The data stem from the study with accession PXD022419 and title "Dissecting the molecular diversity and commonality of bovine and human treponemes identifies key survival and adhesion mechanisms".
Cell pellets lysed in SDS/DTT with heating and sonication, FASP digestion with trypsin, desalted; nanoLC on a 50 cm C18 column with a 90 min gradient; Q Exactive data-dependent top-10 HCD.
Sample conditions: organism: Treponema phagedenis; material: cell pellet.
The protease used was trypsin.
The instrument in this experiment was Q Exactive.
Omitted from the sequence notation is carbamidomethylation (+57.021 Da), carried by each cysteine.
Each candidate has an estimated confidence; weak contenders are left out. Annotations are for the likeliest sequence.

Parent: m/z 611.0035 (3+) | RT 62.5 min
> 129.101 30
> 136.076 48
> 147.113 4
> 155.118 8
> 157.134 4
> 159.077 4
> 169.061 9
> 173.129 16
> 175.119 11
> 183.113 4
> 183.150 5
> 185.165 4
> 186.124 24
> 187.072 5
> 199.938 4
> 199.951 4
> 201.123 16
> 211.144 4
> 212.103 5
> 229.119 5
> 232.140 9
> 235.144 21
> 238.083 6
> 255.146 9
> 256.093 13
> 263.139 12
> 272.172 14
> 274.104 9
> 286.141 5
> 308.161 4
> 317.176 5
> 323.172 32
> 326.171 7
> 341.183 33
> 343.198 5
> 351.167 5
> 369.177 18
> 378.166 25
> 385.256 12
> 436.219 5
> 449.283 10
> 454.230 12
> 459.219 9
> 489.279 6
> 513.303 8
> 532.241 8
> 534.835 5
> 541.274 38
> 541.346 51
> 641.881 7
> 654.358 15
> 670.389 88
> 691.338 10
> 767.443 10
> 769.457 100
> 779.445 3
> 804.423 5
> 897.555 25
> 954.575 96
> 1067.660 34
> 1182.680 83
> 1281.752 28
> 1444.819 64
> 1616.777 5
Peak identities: y1 +R 175.119 | y2 +P 272.172 | y3 +L 385.256 | y5 +GV 541.346 | y6 +E 670.389 | y7 +V 769.457 | y8 +K 897.555 | y8²⁺ 449.283 | y9 +G 954.575 | y10 +L 1067.660 | y11 +D 1182.680 | y12 +V 1281.752 | y13 +Y 1444.819 | b2 +EG 187.072 | b3 +S 274.104 | y2-NH3 255.146 | b2-H2O 169.061 | b3-H2O 256.093 | b4-H2O 369.177 | b5-H2O 532.241 | a2 159.077 | int(SI-CO) 173.129 | int(SI-H2O) 183.113 | int(LP-CO) 183.150 | int(GK) 186.124 | int(SI) 201.123 | int(LP) 211.144 | int(DL) 229.119 | int(YV-CO) 235.144 | int(YV) 263.139 | int(DLG) 286.141 | int(YVD) 378.166 | immonium Y 136.076
Sequence: EGSIYVDLGKVEGVLPR (firm)
Modifications: none
Formula: C82H135N21O26
Mass error: -0.0 ppm
Explained intensity: 74%
Bonds covered: 14 of 16
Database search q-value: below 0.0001
Protein match: Transcription termination/antitermination protein NusA (nusA, A0A0B7GWF1)
Residues: 145-161
Residues whose order the peaks leave open: E1-G2, G13-V14